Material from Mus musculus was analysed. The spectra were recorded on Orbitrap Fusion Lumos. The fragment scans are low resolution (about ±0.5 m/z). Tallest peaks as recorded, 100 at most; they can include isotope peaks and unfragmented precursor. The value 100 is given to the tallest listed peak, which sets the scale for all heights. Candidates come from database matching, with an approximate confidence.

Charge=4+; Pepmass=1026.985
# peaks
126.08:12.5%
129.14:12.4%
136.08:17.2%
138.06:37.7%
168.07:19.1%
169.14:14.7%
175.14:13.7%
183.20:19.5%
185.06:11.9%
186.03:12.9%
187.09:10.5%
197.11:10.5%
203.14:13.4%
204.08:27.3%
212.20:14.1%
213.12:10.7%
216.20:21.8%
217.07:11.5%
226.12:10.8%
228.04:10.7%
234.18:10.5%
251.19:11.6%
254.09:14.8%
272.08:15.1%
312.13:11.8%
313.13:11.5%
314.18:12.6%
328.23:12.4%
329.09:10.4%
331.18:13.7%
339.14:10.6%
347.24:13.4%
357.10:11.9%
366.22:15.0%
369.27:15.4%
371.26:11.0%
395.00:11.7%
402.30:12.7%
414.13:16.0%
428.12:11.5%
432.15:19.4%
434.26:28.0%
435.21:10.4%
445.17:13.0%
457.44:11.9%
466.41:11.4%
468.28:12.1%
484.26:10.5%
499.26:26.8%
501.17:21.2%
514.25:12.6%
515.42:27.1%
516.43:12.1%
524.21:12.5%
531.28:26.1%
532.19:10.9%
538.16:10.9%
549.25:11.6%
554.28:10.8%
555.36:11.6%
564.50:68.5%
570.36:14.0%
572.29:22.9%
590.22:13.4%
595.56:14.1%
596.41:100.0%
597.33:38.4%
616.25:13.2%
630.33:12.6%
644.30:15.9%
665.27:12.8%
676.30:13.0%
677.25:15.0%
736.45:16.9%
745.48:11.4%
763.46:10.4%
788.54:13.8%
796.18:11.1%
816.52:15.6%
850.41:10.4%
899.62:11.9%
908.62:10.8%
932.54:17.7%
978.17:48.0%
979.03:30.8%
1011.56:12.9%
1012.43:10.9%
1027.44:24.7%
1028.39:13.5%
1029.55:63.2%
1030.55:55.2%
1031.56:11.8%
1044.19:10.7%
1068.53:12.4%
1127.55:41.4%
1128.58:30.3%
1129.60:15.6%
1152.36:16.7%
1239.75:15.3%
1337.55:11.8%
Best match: unassigned
Observed mass: 4103.911 Da